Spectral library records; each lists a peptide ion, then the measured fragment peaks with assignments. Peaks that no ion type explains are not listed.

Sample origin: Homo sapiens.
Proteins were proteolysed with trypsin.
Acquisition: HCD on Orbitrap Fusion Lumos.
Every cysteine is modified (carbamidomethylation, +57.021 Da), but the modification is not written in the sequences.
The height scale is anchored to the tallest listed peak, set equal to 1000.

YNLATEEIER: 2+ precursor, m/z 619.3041
1074.54 / 123 y9
960.50 / 409 y8
847.41 / 675 y7
829.41 / 98 y7-H2O
776.38 / 577 y6
675.33 / 151 y5
431.18 / 30 ATEE internal
391.20 / 91 b3
360.14 / 51 TEE internal
304.16 / 34 y2
299.17 / 38 NLA internal
287.14 / 40 y2-NH3
278.11 / 703 b2
261.09 / 148 b2-NH3
250.12 / 103 a2
243.13 / 34 EI internal
231.10 / 32 TE internal
228.13 / 59 NL internal
215.14 / 30 EI-CO internal
200.14 / 67 NL-CO internal
185.13 / 34 LA internal
175.12 / 299 y1
158.09 / 39 y1-NH3
157.13 / 36 LA-CO internal
136.08 / 1000 imm(Y)
ID confidence: near certain, 99%